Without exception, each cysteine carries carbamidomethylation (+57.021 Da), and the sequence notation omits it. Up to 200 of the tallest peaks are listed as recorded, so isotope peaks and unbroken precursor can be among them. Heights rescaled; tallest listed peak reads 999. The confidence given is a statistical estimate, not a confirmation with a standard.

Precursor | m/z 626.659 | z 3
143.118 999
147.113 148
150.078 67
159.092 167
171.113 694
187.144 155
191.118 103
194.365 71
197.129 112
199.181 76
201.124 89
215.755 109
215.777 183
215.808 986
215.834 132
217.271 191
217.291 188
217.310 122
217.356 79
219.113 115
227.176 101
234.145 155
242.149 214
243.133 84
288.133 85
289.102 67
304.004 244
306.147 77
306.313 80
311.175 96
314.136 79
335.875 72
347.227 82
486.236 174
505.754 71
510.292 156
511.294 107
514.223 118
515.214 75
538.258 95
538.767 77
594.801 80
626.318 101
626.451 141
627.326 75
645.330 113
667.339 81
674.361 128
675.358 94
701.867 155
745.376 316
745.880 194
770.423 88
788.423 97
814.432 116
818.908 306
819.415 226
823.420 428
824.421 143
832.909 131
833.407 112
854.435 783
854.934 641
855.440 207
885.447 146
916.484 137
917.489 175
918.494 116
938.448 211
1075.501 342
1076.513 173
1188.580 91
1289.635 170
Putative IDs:
* AVAFSITLHDPSEYLSK (very high)
Molecular formula: C86H132N20O27 | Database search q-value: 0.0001 | From protein: Premelanosome protein b precursor (pmelb, Q1JQ71) | Position in protein: 230-246 | Taxon: Danio rerio | Stretches of unproven order: A1-V2, P11-E13
Identified fragments: a(2)+ = 143.118, y(1)+ = 147.113, b(2)+ = 171.113, int AF-CO = 191.118, int SI = 201.124, int AF = 219.113, y(2)+ = 234.145, b(3)+ = 242.149, int AFS-H2O = 288.133, int AFS = 306.147, int PSE = 314.136, y(3)+ = 347.227, y(4)+ = 510.292, y(4)+ isotope = 511.294, y(9)++ = 538.258, y(10)++ = 594.801, y(11)++ = 645.330, y(12)++ = 701.867, y(13)++ = 745.376, y(13)++ isotope = 745.880, y(14)++ = 818.908, y(14)++ isotope = 819.415, y(7)+ = 823.420, y(7)+ isotope = 824.421, y(15)++ = 854.435, y(15)++ isotope = 854.934, y(15)++ 2nd isotope = 855.440, y(8)+ = 938.448, y(9)+ = 1075.501, y(9)+ isotope = 1076.513, y(10)+ = 1188.580, y(11)+ = 1289.635

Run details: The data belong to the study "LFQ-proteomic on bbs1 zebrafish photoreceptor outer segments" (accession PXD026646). Derived from Danio rerio. Experimental condition: material: photoreceptor outer segments (retina); genotype: bbs1 knockout; time: adult, 5 months; extract: sucrose gradient enriched outer segments. Enzyme: trypsin. Note that the data were acquired on Q Exactive HF with HCD fragmentation.